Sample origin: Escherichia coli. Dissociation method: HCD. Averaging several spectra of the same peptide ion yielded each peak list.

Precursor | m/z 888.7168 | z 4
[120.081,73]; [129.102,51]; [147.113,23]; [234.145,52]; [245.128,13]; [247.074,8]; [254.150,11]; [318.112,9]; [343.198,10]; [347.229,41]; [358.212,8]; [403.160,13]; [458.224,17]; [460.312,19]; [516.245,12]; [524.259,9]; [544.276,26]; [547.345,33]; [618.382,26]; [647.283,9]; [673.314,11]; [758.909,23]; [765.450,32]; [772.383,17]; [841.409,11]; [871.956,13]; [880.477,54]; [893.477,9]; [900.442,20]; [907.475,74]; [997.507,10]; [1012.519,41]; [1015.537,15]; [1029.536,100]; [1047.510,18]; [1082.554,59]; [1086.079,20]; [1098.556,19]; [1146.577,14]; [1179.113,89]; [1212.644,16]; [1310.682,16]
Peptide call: KVDDNTVQFVLTRPEAPFLADLAMDFASILSK
Est. probability: 0.99
Not ruled out: -
PTMs: none | Elemental formula: C161H255N39O49S | Intensity explained: 84% | Backbone bonds with an ion: 22 of 31 | Species: Escherichia coli
Peak identities:
147.113: y1
234.145: y2
347.229: y3
460.312: y4
547.345: y5
618.382: y6
765.450: y7
880.477: y8
1082.554: y10
343.198: b3
458.224: b4
673.314: b6
772.383: b7
900.442: b8
1047.510: b9
524.259: b9^2
1146.577: b10
758.909: b13^2
871.956: b15^2
907.475: b16^2
1029.536: b18^2
1086.079: b19^2
1179.113: b21^2
129.102: y1-H2O
245.128: int(PF)
247.074: int(MD)
318.112: int(AMD)
358.212: int(PFL)
544.276: int(PFLAD)
120.081: imm(F)